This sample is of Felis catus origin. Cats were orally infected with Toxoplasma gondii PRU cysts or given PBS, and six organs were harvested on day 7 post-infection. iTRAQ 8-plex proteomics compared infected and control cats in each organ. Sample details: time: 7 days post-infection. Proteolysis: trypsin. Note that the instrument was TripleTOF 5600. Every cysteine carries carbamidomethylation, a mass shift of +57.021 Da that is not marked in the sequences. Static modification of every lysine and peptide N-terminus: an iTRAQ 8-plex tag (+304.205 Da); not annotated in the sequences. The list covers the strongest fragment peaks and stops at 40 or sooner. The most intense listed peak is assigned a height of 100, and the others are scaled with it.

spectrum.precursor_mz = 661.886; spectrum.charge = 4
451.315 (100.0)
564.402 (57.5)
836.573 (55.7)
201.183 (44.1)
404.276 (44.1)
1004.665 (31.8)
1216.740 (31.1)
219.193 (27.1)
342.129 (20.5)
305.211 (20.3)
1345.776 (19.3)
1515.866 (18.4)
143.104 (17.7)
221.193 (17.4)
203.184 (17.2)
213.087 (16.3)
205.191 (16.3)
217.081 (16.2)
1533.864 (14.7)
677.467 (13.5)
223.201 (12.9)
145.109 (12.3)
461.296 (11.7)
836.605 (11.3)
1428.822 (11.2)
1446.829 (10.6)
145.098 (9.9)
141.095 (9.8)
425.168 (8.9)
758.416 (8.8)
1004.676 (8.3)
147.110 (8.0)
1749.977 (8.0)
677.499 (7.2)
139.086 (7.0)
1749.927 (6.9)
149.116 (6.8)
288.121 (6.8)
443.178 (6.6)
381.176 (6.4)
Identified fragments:
  451.315 y1 +K
  564.402 y2 +L
  404.276 b1 +V
  836.573 b2 +K
  1004.676 b4 +PA
  1216.740 b6 +PD
  1345.776 b7 +E
  1446.829 b8 +T
  1533.864 b9 +S
  1428.822 b8-H2O
  1515.866 b9-H2O
  758.416 b9-H2O++
  1749.977 b11-H2O
  213.087 internal-PD
  217.081 internal-SE
  342.129 internal-PDE
  381.176 internal-PAPD
  305.211 intact tag
Best hit: VKPAPDETSFSEALLK, probability 0.99
Modified residues: only the fixed ones
Chemical formula: C99[13C]21H198N27[15N]3O35
Bond coverage: 9 of 15
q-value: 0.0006
Stretches of unproven order: P3-A4, P5-D6, F10-L14